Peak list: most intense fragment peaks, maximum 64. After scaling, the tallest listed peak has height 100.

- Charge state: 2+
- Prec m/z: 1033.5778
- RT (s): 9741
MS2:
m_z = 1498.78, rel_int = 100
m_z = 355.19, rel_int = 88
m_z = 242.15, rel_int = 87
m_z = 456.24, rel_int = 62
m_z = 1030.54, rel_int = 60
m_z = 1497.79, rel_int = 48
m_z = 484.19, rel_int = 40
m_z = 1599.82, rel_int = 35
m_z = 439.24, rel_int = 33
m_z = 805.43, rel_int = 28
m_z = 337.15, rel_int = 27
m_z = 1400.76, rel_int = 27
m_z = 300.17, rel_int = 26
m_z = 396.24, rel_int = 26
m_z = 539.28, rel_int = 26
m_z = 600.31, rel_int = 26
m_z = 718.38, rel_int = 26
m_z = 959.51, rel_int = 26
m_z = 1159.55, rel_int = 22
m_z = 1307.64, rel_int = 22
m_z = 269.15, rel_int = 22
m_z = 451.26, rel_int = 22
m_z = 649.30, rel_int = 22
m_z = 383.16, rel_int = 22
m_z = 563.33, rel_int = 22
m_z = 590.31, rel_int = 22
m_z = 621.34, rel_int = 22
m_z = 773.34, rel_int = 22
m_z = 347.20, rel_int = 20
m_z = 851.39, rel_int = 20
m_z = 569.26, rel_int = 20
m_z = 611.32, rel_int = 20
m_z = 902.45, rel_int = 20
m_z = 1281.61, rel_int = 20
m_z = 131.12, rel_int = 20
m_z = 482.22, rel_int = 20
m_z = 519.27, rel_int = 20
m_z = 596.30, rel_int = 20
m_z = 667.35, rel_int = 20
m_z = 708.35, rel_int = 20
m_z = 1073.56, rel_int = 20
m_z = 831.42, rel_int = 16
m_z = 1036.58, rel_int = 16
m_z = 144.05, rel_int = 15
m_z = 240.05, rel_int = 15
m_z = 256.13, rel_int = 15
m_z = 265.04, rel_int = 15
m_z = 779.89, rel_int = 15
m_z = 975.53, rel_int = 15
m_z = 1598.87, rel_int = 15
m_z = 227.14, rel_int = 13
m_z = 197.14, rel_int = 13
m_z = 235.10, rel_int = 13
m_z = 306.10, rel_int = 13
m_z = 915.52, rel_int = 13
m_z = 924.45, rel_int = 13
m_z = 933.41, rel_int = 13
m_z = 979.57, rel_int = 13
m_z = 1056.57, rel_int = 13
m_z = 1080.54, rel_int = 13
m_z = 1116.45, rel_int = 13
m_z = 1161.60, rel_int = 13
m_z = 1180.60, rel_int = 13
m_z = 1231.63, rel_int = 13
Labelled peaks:
242.15 b2
519.27 y5
590.31 y6
718.38 y7
959.51 y9
1030.54 y10
1036.58 b9
1400.76 y13
1497.79 y14
Possible peptides:
#1 LQLLTPEQLAQLQATAEAK - 90%
Modifications: none
Elemental formula: C91H156N24O30
Share of listed intensity explained: 21%
Bonds covered: 8 of 18
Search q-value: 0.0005
Neutral mass: 2065.141 Da

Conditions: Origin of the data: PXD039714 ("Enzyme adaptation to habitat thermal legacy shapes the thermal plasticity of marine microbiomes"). Conditions of this sample: organism: marine sediment microbial community; material: marine sediment proteome. The digesting enzyme was trypsin. The instrument used was TripleTOF 5600.